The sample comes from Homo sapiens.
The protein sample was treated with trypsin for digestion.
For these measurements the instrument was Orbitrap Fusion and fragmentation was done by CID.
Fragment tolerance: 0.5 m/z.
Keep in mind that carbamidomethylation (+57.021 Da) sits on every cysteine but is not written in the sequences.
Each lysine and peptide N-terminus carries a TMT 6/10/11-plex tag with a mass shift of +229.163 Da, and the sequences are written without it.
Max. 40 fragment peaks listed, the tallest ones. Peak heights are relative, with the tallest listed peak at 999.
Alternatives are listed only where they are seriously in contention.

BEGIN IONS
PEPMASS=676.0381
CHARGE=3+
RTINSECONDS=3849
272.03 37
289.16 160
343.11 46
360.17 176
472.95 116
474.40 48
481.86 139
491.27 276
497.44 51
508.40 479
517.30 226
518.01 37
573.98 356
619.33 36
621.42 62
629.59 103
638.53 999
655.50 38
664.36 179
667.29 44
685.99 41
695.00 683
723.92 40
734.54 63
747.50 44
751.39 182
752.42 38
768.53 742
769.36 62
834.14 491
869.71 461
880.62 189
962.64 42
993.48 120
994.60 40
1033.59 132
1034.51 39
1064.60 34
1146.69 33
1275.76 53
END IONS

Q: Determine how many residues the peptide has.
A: It contains 15 residues.

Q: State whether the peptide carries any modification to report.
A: No modifications to list.

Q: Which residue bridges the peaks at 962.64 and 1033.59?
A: Gap 70.95: alanine (A), residue mass 71.04.

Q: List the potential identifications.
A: YLLQNTALEIFMANR (99%)

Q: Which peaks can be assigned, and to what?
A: 638.53 [b9++], 768.53 [b11++], 695.00 [b10++], 834.14 [b12++], 508.40 [b7-H2O++], 869.71 [b13++], 573.98 [b8++], 491.27 [y4+], 517.30 [b7++], 880.62 [y7+], 751.39 [y6+], 360.17 [y3+], 289.16 [y2+], 481.86 [b6++], 1033.59 [b7+], 993.48 [y8+], 629.59 [b9-H2O++], 1275.76 [b9+], 497.44 [y8++], 343.11 [y3-NH3+], 747.50 [b4+], 962.64 [b6+], 685.99 [b10-H2O++], 994.60 [y8+ M+1], 1034.51 [b7+ M+1], 752.42 [y6+ M+1], 619.33 [b3+], 1064.60 [y9+], 1146.69 [b8+]

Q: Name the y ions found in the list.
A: y2, y3, y4, y6, y7, y8 and y9.

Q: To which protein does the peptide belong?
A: Lipopolysaccharide-responsive and beige-like anchor protein (LRBA, P50851), residues 2146 to 2160.